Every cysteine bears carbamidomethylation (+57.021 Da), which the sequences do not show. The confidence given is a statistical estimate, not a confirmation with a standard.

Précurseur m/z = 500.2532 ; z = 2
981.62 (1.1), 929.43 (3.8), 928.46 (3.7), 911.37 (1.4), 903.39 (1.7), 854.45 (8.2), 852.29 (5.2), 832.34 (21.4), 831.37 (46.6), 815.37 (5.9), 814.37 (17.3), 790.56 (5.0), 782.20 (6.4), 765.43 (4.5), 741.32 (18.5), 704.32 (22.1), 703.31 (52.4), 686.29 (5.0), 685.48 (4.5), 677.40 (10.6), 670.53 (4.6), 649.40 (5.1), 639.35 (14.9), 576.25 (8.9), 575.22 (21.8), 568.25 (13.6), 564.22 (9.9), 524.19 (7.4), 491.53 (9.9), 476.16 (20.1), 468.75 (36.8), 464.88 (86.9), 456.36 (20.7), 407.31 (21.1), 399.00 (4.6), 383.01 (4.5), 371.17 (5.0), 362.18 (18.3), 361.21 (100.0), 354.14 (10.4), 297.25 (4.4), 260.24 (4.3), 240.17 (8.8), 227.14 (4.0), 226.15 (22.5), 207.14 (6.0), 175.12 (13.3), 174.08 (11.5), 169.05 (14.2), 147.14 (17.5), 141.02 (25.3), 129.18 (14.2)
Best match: APQQVDWR
Chance of being right: 99%
Precursor error: -1.5 ppm | Intensity explained: 66% | Precursor neutral mass: 998.492 Da | Specificity: one end was not made by the enzyme | Residues whose order the peaks leave open: none
Matched peaks: 141.02 [a2]; 169.05 [b2]; 175.12 [y1]; 297.25 [b3]; 361.21 [y2]; 362.18 [y2 13C]; 407.31 [y6-H2O 2+ or b4-H2O]; 464.88 [y7 2+]; 476.16 [y3]; 491.53 [precursor-H2O 2+]; 524.19 [b5]; 575.22 [y4]; 576.25 [y4 13C]; 639.35 [b6]; 686.29 [y5-NH3]; 703.31 [y5]; 704.32 [y5 13C]; 814.37 [y6-NH3]; 815.37 [y6-NH3 13C]; 831.37 [y6]; 832.34 [y6 13C]; 911.37 [y7-NH3]; 928.46 [y7]

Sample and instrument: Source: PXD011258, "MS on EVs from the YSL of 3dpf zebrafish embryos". Taxonomy: Danio rerio. Conditions of this sample: material: extracellular vesicles. The sample was digested using trypsin. The measurements used LTQ Orbitrap as the mass spectrometer and HCD for fragmentation. MS2 resolution: low (0.5 m/z tolerance).